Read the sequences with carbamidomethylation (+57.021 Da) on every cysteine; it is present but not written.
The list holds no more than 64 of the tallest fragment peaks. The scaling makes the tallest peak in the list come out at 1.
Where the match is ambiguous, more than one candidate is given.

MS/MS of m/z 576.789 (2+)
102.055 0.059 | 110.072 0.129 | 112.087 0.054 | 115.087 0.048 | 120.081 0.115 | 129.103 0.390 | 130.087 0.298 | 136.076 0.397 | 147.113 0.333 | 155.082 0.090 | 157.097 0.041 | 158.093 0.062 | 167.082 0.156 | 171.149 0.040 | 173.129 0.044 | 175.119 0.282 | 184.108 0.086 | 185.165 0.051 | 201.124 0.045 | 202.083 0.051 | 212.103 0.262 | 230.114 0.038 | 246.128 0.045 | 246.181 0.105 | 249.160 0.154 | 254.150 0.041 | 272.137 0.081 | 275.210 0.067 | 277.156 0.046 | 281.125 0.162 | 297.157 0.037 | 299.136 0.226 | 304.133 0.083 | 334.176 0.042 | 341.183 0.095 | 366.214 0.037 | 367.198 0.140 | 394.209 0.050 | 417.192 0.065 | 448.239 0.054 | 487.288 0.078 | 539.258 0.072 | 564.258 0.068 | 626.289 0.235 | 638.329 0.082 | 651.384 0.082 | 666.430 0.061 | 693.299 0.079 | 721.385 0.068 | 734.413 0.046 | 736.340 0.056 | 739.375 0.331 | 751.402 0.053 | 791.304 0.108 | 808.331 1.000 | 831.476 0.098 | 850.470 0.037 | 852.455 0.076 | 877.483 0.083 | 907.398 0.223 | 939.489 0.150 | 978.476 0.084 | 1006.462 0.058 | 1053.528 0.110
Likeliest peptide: RMEFEDVVK (prob. 99%)
PTMs: none
Calculated monoisotopic mass: 1151.5645 Da
Explained intensity: 38%
Bond coverage: 6 of 8
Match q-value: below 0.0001
Protein match: Presequence protease, mitochondrial (NCU11027, V5IP54)
Location: 604-612
Marked peaks:
102.055	immonium E
112.087	immonium R-NH3
120.081	immonium F
129.103	y1-H2O
130.087	y1-NH3
147.113	y1
246.181	y2
417.192	b3
564.258	b4
693.299	b5
791.304	b6-NH3
808.331	b6
907.398	b7
978.476	a8
1006.462	b8

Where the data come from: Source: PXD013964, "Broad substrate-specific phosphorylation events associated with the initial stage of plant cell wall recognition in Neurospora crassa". Sample source (organism): Neurospora crassa. Sample conditions: strain: FGSC 2489; genotype: wild type; medium: Vogel's salts, pre-grown on 2% sucrose; treatment: D-galacturonic acid + L-rhamnose; dose: 1 mM each; time: 2 minute. Digestion enzyme: trypsin. Recorded on Q Exactive.